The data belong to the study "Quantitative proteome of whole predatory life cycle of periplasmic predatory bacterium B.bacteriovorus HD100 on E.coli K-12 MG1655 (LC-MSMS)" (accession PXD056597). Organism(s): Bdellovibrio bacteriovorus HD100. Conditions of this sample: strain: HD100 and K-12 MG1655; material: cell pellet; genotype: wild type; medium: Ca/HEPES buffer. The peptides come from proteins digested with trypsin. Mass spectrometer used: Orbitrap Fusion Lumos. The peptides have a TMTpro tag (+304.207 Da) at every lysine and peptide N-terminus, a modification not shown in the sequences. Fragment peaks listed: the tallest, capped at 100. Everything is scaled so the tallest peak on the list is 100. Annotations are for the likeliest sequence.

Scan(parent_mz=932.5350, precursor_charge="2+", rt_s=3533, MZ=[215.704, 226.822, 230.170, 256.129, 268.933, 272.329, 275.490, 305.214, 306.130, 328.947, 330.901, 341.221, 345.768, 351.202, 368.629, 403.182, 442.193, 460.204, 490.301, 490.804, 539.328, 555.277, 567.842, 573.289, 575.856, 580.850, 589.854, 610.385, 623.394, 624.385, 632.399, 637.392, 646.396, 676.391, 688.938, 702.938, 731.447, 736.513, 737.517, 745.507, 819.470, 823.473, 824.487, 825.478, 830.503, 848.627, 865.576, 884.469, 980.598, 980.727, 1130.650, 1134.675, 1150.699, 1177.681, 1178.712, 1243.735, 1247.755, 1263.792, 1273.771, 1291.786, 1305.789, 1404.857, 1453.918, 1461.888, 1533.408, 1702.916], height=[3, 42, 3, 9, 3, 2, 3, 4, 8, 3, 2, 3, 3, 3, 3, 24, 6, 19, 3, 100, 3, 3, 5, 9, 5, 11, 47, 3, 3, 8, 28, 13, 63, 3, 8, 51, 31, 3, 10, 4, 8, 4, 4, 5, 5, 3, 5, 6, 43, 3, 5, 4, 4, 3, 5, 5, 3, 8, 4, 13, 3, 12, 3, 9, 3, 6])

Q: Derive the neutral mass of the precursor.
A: 1863.055 Da = 2 × (m/z − 1.00728).

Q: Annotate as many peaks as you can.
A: 306.130 -> y3 +TGE; 403.182 -> y4 +P; 460.204 -> y5 +G; 573.289 -> y6 +L; 884.469 -> y9 +PTI; 737.517 -> b1 +K; 865.576 -> b2 +Q; 980.598 -> b3 +D; 1178.712 -> b5 +PT; 1291.786 -> b6 +I; 646.396 -> b6++; 702.938 -> b7++ +L; 1461.888 -> b8 +G; 731.447 -> b8++; 830.503 -> b10++ +PT; 442.193 -> y5-H2O; 555.277 -> y6-H2O; 1273.771 -> b6-H2O; 637.392 -> b6-H2O++; 1263.792 -> a6; 256.129 -> internal GPT; 305.214 -> intact tag

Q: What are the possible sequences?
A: KQDPTILGPTGE (very strong, 99%)

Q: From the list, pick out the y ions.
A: y3, y4, y5, y6 and y9.